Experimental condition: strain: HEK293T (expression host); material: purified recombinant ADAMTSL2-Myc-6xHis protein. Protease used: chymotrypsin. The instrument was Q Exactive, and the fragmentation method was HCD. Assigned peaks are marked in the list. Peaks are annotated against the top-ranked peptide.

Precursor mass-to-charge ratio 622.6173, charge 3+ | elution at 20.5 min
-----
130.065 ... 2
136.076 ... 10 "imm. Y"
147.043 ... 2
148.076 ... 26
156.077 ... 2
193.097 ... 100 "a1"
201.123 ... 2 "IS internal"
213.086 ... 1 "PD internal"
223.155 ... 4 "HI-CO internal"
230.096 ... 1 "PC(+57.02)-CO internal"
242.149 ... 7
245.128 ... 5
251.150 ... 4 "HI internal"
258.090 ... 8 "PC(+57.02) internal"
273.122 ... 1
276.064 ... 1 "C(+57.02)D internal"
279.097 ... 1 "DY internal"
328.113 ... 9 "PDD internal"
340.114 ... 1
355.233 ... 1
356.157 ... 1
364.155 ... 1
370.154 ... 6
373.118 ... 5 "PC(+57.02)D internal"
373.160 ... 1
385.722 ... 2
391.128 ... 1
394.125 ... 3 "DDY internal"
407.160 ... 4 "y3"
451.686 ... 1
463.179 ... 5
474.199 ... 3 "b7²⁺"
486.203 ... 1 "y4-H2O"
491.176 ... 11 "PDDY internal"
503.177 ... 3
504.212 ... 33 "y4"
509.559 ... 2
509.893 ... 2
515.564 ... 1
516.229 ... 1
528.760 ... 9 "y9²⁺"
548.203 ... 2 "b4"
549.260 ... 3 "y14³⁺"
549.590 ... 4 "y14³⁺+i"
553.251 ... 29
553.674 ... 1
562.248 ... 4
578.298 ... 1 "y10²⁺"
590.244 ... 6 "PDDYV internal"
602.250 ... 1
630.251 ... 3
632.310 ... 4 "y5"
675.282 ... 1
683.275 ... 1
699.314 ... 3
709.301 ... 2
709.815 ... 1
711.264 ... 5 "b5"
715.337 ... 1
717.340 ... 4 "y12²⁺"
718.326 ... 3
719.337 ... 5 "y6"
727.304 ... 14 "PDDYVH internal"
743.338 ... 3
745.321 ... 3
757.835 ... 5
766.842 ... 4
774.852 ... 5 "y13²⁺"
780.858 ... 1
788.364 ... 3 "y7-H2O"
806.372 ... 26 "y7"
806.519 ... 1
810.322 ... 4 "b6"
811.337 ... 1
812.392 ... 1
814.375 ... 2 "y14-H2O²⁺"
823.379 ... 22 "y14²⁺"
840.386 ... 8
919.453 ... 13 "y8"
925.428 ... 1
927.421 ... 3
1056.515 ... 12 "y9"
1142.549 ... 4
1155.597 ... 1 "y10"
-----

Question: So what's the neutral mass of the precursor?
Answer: With 1.00728 as the proton mass, (m/z − 1.00728) × 3 = 1864.830 Da.

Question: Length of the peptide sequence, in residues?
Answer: 15 residues.

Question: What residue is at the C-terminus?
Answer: Leucine or isoleucine (L/I)

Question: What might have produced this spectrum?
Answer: (+57.02)-YPDDYVHISSKPC(+57.02)DL (0.85)